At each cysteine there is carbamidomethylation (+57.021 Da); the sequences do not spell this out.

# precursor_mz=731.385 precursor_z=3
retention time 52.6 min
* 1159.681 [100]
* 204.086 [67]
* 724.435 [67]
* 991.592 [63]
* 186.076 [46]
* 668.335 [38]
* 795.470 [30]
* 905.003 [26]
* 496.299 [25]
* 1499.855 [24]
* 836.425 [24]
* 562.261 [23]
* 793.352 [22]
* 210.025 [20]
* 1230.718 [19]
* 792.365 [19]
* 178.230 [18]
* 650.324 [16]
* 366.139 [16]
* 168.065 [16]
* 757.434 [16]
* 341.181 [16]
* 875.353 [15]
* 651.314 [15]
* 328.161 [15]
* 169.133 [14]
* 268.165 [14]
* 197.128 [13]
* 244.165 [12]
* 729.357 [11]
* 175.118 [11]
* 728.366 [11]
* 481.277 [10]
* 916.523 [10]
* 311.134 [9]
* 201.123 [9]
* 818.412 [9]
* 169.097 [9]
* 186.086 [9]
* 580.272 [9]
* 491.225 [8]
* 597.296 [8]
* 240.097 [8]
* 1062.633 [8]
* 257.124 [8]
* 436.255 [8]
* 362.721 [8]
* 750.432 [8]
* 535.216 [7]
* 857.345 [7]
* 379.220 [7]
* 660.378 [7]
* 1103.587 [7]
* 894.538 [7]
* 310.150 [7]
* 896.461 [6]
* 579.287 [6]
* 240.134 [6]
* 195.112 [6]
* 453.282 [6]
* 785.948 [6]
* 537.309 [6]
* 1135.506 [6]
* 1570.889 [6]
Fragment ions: no assignments
ID: no peptide assigned
Neutral mass: 2191.133 Da

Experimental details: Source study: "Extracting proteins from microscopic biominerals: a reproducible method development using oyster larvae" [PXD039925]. Organism: Magallana hongkongensis. Larval shell proteins resuspended in 8 M urea, reduced with TCEP, alkylated with iodoacetamide, quenched with DTT, trypsin digested, C18 desalted; nanoLC (Ultimate 3000) with Orbitrap Fusion Lumos MS/MS. The sample: material: larval shell; time: larva. Digestion of the proteins employed trypsin. Instrument: Orbitrap Fusion Lumos; fragmentation: HCD.